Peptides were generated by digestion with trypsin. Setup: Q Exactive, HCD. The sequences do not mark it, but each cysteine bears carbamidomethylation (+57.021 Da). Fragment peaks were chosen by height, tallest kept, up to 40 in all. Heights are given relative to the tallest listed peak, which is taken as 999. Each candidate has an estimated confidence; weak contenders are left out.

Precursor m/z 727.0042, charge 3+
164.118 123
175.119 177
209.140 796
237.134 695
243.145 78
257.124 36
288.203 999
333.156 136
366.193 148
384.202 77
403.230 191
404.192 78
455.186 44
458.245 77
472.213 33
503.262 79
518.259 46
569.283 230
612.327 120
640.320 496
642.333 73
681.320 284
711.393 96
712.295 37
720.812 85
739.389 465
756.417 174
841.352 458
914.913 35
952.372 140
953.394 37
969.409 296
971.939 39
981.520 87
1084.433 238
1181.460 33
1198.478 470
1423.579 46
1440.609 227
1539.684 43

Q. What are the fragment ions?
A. y(1) 175.119; y(2) 288.203; y(3) 403.230; y(4) 518.259; y(5) 681.320; y(6) 841.352; y(7) 969.409; y(8) 1084.433; y(9) 1198.478; y(10) 1440.609; y(10)++ 720.812; y(11) 1539.684; y(15)++ 971.939; b(2) 237.134; b(3) 384.202; b(5) 569.283; b(6) 640.320; b(7) 739.389; b(8) 981.520; y(9)-NH3 1181.460; y(10)-NH3 1423.579; y(10)-NH3++ 712.295; b(3)-H2O 366.193; a(2) 209.140; a(6) 612.327; a(7) 711.393; int GQA 257.124; int FGQ 333.156; int FGQA 404.192; int K(gg)ND 472.213

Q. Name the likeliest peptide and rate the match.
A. HVFGQAVK(gg)NDQCYDDIR, 99%

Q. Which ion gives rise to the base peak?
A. The m/z 288.203 peak is y(2), meaning the last 2 residues (IR), charge 1+.

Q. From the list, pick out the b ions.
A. b2, b3, b5, b6, b7 and b8.

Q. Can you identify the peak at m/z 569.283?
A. For m/z 569.283, the assignment is b(5): the first 5 residues (HVFGQ), charge 1+.

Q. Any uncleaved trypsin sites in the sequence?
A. Zero.